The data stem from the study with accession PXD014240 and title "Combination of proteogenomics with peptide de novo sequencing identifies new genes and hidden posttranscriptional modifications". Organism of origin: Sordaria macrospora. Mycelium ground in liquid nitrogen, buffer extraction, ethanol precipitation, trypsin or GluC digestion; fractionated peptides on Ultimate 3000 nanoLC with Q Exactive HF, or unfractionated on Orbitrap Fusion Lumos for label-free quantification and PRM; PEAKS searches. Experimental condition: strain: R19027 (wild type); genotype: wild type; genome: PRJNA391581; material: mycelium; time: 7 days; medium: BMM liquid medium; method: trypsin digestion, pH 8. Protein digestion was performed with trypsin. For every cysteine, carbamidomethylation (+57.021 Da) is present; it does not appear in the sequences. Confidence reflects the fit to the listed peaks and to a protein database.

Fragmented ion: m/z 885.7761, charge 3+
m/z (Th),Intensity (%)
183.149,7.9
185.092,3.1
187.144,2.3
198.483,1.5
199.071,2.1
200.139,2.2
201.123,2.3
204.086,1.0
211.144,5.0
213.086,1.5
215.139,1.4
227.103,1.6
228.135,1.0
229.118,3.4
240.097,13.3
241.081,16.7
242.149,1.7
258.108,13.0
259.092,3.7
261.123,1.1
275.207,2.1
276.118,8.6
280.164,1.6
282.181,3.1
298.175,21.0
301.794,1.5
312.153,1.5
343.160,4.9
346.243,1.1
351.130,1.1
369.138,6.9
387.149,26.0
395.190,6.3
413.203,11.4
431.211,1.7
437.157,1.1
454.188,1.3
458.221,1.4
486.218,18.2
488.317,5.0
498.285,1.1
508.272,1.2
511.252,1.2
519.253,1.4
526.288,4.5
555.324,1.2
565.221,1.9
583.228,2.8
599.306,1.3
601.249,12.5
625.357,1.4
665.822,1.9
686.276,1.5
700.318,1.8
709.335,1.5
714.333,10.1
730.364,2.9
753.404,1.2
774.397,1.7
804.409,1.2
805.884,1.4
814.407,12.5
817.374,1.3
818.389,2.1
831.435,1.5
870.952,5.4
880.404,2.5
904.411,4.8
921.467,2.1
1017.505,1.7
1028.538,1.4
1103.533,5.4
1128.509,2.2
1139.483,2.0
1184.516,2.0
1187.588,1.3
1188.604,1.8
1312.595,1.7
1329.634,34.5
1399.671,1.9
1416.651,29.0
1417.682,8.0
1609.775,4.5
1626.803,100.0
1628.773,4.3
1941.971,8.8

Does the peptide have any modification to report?
Yes. On the peptide: acetylation on the N-terminus.

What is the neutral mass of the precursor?
Result 2654.306 Da; calc: (m/z − 1.00728) × 3.

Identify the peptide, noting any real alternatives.
[+42.0106]-SEQVDLTTIPISPEGGNTNGDAAAKK
Reliability: 0.99

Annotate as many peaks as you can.
183.149 → internal IP-CO
185.092 → internal SP
187.144 → internal LT-CO
200.139 → internal AK
201.123 → internal IS
211.144 → internal IP
215.139 → internal LT
227.103 → internal PE
228.135 → internal QV
229.118 → internal DL
240.097 → internal EQ-H2O
241.081 → b2-H2O
258.108 → internal EQ
259.092 → b2
275.207 → y2
280.164 → internal PIS-H2O
298.175 → internal PIS
343.160 → internal QVD
346.243 → y3
369.138 → b3-H2O
387.149 → b3
431.211 → internal DLTT
458.221 → a4
486.218 → b4
488.317 → y5
583.228 → b5-H2O
601.249 → b5
700.318 → y15-NH3(2+)
714.333 → b6
774.397 → y8
1103.533 → y12
1312.595 → y14-NH3
1329.634 → y14
1416.651 → y15
1609.775 → b15
1626.803 → y17
1941.971 → y20